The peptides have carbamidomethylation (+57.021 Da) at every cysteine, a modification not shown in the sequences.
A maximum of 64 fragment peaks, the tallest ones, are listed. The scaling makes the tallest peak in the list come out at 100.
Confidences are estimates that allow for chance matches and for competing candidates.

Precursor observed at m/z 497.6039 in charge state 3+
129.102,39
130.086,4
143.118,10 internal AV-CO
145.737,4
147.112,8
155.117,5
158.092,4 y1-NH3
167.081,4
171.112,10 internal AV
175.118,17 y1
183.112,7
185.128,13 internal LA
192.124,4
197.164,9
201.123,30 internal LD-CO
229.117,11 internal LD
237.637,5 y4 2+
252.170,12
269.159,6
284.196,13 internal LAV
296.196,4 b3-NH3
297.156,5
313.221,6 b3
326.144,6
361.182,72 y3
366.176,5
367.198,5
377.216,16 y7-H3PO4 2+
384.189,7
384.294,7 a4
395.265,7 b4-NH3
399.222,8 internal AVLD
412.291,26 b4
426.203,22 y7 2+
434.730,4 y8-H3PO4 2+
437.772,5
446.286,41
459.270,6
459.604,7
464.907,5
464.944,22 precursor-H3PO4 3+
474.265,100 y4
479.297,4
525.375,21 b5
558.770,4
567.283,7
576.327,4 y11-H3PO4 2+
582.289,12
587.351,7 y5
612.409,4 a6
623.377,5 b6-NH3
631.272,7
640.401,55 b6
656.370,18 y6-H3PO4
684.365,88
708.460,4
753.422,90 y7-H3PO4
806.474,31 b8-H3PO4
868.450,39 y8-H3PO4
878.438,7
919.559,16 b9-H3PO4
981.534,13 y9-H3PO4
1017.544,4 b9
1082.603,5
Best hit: KLAVLDPS[+79.9663]ILGER (99%)
Molecular formula: C63H112N17O22P | Calculated mass: 1489.7905 Da | Mass error: -0.5 ppm | Bonds covered: 8 of 12 | Measured neutral mass: 1489.790 Da | Order not fixed by the main ion series: K1-A3, P7-S8, G11-E12

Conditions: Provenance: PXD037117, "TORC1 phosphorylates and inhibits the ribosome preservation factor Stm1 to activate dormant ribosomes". Species in the dataset: Saccharomyces cerevisiae and Homo sapiens. Recorded on Orbitrap Fusion Lumos.